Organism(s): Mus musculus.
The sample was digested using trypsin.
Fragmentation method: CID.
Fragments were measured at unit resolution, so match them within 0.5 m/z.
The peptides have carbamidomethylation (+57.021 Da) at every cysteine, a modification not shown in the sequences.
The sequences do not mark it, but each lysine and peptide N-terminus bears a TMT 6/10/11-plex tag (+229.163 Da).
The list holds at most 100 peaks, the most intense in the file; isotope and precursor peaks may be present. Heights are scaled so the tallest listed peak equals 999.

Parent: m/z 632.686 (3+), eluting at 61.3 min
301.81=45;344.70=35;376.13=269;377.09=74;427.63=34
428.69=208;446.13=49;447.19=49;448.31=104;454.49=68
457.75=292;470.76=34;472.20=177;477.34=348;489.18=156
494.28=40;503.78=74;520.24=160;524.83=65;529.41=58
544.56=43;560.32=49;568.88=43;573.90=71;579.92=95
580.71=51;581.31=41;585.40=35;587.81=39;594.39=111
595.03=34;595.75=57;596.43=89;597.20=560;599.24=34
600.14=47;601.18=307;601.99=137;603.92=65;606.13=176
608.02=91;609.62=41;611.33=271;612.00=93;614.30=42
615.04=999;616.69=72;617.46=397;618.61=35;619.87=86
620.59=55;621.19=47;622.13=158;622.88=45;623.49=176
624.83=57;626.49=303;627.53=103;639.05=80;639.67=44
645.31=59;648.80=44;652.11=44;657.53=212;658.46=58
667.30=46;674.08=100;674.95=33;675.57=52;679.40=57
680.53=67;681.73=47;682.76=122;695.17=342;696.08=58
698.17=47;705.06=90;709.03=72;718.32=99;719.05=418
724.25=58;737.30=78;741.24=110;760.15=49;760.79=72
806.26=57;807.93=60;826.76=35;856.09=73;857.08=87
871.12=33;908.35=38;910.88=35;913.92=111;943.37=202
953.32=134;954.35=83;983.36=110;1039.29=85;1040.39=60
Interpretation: YNELGHPFGYLK (98%)
Backbone bonds with an ion: 6 of 11
Protein: Integrator complex subunit 6 (Ints6, Q6PCM2)
Protein's organism: Mus musculus
Order taken from the database: Y1-N2, E3-G5, G9-L11
Marked peaks:
  477.34 y6++
  695.17 y10++
  626.49 precursor-H2O+++
  376.13 y1
  428.69 y5++
  943.37 b6
  472.20 b6++ or y2-NH3
  489.18 y2 or b2-H2O
  953.32 y6
  594.39 b8++
  954.35 y6 M+1
  377.09 y1 M+1
  806.26 b5